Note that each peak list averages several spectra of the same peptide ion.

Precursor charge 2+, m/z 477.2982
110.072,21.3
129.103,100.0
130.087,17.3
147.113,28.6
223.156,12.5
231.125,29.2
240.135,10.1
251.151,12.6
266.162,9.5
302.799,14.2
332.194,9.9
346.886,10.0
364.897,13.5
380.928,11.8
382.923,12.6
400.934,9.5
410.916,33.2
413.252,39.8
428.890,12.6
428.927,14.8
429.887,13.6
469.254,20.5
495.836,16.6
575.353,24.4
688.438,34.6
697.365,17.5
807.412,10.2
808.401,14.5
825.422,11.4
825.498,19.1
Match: KHITAGAKK
Match probability: 0.99
PTMs: none | Elemental formula: C42H76N14O11 | Share of listed intensity explained: 49% | Backbone bonds with an ion: 4 of 8 | Protein: Glyceraldehyde-3-phosphate dehydrogenase A (gapA, P0A9B2) | Protein positions: 108-116 | Species: Escherichia coli
Fragment matches:
y1	147.113
y6	575.353
y7	688.438
y8	825.498
y8++	413.252
b2	266.162
y1-H2O	129.103
y1-NH3	130.087
imm H	110.072

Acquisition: The sample was sourced from Escherichia coli. Ion dissociation was performed by HCD.